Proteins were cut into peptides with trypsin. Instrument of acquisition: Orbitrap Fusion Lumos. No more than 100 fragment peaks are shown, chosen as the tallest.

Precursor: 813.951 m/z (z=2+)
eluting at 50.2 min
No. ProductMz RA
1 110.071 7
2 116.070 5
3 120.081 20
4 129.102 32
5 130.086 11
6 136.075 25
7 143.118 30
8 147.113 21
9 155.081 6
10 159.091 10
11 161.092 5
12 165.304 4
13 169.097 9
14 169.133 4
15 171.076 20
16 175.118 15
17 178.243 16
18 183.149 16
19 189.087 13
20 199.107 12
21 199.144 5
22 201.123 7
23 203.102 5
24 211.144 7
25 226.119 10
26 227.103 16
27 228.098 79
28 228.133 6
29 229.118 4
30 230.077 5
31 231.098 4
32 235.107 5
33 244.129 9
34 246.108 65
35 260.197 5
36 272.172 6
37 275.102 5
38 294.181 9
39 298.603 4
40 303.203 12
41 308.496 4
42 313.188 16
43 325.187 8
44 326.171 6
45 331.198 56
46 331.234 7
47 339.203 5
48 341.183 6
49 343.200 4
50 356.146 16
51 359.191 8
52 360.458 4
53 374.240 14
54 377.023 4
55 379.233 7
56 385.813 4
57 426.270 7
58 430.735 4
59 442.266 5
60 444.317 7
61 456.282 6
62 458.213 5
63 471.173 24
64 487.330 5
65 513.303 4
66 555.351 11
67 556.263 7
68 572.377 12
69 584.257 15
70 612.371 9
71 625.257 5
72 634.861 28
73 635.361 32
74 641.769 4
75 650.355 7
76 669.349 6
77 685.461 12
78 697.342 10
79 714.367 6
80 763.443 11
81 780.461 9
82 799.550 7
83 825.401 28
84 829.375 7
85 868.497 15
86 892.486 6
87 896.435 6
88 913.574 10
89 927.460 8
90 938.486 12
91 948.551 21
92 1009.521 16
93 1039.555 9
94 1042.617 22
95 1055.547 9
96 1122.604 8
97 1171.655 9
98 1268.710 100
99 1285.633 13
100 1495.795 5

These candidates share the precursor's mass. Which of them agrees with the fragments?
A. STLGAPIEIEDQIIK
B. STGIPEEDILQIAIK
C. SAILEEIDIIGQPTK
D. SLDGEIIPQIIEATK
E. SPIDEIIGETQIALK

Select B (STGIPEEDILQIAIK). Number of matched b and y ions: 6 for A, 14 for B, 1 for C, 2 for D and 5 for E.

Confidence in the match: firm
Ion assignments: y1-H2O 129.102 | y1-NH3 130.086 | y1 147.113 | a2 161.092 | b2-H2O 171.076 | b2 189.087 | b3-H2O 228.098 | b3 246.108 | y2 260.197 | internal QIA 313.188 | a4 331.198 | y3 331.234 | b4-H2O 341.183 | internal PEE 356.146 | b4 359.191 | internal LQIA 426.270 | y4 444.317 | internal PEED 471.173 | y9-NH3²⁺ 513.303 | y5-NH3 555.351 | y5 572.377 | internal PEEDI 584.257 | y11²⁺ 634.861 | y11²⁺ M+1 635.361 | y6 685.461 | internal PEEDIL 697.342 | y8 913.574 | y9 1042.617 | y10 1171.655 | y11 1268.710